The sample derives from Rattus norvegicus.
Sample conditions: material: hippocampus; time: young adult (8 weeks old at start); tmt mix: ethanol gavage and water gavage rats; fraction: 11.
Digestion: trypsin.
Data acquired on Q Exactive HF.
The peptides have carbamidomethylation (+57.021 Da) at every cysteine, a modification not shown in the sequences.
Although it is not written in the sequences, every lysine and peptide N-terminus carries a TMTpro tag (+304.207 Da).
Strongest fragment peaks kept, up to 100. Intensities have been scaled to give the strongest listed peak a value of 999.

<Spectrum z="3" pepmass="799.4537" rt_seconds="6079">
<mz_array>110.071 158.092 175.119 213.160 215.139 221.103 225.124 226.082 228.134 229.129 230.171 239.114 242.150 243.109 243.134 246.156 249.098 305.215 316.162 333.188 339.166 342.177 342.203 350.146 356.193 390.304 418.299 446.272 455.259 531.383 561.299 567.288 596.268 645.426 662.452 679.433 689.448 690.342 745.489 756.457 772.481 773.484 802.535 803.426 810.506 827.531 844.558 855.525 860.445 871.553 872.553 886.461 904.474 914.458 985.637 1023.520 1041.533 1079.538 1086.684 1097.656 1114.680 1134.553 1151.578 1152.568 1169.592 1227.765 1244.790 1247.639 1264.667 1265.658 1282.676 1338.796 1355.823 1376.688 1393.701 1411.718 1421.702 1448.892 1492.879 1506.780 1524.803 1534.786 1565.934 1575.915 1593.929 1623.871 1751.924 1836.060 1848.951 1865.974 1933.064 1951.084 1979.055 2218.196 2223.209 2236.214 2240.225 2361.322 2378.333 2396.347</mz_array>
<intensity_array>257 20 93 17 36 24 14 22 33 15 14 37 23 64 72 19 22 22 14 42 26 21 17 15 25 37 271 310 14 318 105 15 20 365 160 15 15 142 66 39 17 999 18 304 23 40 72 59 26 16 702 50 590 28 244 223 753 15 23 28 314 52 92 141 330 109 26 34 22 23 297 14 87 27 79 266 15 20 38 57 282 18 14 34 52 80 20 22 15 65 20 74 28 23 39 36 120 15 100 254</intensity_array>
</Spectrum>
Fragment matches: [(110.071, "immonium H"), (158.092, "y1-NH3"), (175.119, "y1"), (213.160, "VL internal"), (215.139, "TL internal"), (221.103, "HT-H2O internal"), (225.124, "LE-H2O internal"), (228.134, "IN internal"), (229.129, "y2-NH3"), (239.114, "HT internal"), (242.150, "LQ internal"), (243.109, "NQ internal"), (243.134, "LE internal"), (246.156, "y2"), (305.215, "whole tag"), (316.162, "y3-NH3"), (333.188, "y3"), (342.177, "NQV internal"), (342.203, "VLE internal"), (356.193, "INQ internal"), (390.304, "a1"), (418.299, "b1"), (446.272, "y4"), (455.259, "INQV internal"), (531.383, "b2"), (561.299, "y5"), (645.426, "b3"), (690.342, "y6"), (745.489, "a4"), (756.457, "b4-NH3"), (773.484, "b4"), (803.426, "y7"), (844.558, "a5"), (855.525, "b5-NH3"), (872.553, "b5"), (886.461, "y8-H2O"), (904.474, "y8"), (985.637, "b6"), (1023.520, "y9-H2O"), (1041.533, "y9"), (1086.684, "a7"), (1097.656, "b7-NH3"), (1114.680, "b7"), (1151.578, "y10-H2O"), (1152.568, "y10-NH3"), (1169.592, "y10"), (1227.765, "b8"), (1264.667, "y11-H2O"), (1265.658, "y11-NH3"), (1282.676, "y11"), (1338.796, "b9-NH3"), (1355.823, "b9"), (1393.701, "y12-H2O"), (1411.718, "y12"), (1492.879, "b10"), (1506.780, "y13-H2O"), (1524.803, "y13"), (1565.934, "a11"), (1575.915, "b11-H2O"), (1593.929, "b11"), (1623.871, "y14"), (1751.924, "y15"), (1836.060, "b13"), (1848.951, "y16-NH3"), (1865.974, "y16"), (1933.064, "b14-H2O"), (1951.084, "b14"), (1979.055, "y17"), (2396.347, "precursor")]
Best candidate: LINQVLELQHTLEDLSAR
Match confidence: 99%
Other possibilities: none close
PTMs: only the fixed ones
Theoretical neutral mass: 2395.3396 Da
Precursor mass error: -0.1 ppm
Explained intensity: 90%
Cleavages seen: 17 of 17
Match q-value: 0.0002
Precursor neutral mass: 2395.339 Da
Stretches of unproven order: none